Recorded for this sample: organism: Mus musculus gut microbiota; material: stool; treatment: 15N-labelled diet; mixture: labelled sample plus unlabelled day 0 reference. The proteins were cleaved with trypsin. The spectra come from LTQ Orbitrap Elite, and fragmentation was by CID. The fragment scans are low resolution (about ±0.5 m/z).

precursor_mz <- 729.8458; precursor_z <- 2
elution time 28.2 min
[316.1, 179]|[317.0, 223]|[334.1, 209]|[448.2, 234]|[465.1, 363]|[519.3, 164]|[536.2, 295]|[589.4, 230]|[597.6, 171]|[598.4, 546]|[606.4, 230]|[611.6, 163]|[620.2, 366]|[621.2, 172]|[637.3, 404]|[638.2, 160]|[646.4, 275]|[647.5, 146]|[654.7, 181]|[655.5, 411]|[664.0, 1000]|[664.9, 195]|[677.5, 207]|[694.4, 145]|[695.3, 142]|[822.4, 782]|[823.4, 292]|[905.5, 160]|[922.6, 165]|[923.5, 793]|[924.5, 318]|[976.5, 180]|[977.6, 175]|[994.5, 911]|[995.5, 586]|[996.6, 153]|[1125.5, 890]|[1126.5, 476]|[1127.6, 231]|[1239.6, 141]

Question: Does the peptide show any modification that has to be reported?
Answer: The answer is no.

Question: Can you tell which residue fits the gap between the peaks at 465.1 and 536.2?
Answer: The gap amounts to 71.1; the matching residue is alanine (A) at residue mass 71.0.

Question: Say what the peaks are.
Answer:
  334.1 y3
  465.1 y4
  536.2 y5
  637.3 y6
  822.4 b7
  923.5 b8
  994.5 b9
  1125.5 b10
  1239.6 b11
  664.0 b12²⁺
  316.1 y3-H2O
  317.0 y3-NH3
  448.2 y4-NH3
  519.3 y5-NH3
  905.5 b8-H2O
  976.5 b9-H2O
  620.2 y6-NH3 or b11²⁺
  638.2 y6 13C
  823.4 b7 13C
  924.5 b8 13C
  995.5 b9 13C
  1126.5 b10 13C

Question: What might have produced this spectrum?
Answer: MVVQHNLTAMNSN [0.99]

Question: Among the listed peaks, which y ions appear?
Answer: y3, y4, y5 and y6.

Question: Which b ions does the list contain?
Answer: b7, b8, b9, b10, b11 and b12.

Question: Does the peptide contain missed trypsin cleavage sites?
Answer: It has none.